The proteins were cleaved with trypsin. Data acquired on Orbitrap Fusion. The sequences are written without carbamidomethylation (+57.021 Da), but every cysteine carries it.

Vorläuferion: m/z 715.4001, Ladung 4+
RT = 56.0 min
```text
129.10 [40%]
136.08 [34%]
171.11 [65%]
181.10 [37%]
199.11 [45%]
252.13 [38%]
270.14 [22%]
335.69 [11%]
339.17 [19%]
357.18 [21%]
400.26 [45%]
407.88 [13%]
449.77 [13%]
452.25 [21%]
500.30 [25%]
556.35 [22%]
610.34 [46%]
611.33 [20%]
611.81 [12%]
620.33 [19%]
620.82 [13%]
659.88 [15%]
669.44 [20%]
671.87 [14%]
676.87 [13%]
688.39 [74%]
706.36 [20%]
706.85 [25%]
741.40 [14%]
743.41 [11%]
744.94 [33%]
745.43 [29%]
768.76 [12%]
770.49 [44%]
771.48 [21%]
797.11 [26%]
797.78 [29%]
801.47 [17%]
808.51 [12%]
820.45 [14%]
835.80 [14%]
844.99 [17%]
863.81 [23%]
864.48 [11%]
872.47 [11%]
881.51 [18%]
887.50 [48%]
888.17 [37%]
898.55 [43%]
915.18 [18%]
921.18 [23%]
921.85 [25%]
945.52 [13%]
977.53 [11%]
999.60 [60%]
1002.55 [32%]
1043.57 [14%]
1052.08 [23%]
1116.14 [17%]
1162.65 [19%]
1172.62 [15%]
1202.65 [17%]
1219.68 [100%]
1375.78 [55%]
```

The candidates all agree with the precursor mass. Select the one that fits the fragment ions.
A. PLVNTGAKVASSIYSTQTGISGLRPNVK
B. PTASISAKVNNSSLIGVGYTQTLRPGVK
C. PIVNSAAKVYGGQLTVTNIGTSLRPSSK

Result: B, PTASISAKVNNSSLIGVGYTQTLRPGVK.

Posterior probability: 0.99
Peak annotations: [(400.26, "y4"), (556.35, "y5 +R"), (669.44, "y6 +L"), (770.49, "y7 +T"), (898.55, "y8 +Q"), (449.77, "y8 2+"), (999.60, "y9 +T"), (500.30, "y9 2+"), (1162.65, "y10 +Y"), (1219.68, "y11 +G"), (610.34, "y11 2+"), (659.88, "y12 2+ +V"), (1375.78, "y13 +G"), (688.39, "y13 2+"), (744.94, "y14 2+ +I"), (801.47, "y15 2+ +L"), (844.99, "y16 2+ +S"), (945.52, "y18 2+ +NS"), (1002.55, "y19 2+ +N"), (1052.08, "y20 2+ +V"), (1116.14, "y21 2+ +K"), (797.11, "y23 3+ +SA"), (863.81, "y25 3+ +SI"), (887.50, "y26 3+ +A"), (921.18, "y27 3+ +T"), (199.11, "b2 +PT"), (270.14, "b3 +A"), (357.18, "b4 +S"), (820.45, "b17 2+"), (129.10, "y1-H2O"), (881.51, "y8-NH3"), (1202.65, "y11-NH3"), (1043.57, "y20-NH3 2+"), (181.10, "b2-H2O"), (252.13, "b3-H2O"), (339.17, "b4-H2O"), (452.25, "b5-H2O"), (620.33, "b13-H2O 2+"), (620.82, "b13-NH3 2+"), (676.87, "b14-H2O 2+"), (171.11, "a2"), (136.08, "immonium Y")]